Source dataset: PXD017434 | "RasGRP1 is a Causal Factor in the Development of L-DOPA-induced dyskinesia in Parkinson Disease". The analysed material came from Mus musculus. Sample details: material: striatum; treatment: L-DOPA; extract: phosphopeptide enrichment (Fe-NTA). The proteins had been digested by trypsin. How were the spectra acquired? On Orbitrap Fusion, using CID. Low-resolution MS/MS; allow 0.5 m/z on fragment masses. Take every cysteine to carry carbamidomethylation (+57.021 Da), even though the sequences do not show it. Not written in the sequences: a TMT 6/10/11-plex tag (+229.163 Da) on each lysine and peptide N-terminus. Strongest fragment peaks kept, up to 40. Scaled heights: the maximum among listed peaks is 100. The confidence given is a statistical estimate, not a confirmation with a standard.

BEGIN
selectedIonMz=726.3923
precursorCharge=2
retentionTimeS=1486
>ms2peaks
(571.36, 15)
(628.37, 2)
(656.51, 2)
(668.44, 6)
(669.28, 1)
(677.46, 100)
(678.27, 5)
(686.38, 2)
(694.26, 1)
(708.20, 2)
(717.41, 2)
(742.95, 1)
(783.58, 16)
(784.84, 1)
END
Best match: SGAGS[+79.9663]PPGKR
Confidence: toss-up
Next best: none close
Observed mass: 1450.770 Da
Identified fragments: b5-H3PO4 or y3-H2O 571.36, prec-H3PO4(2+) 677.46, prec-H2O(2+) 717.41, y5 783.58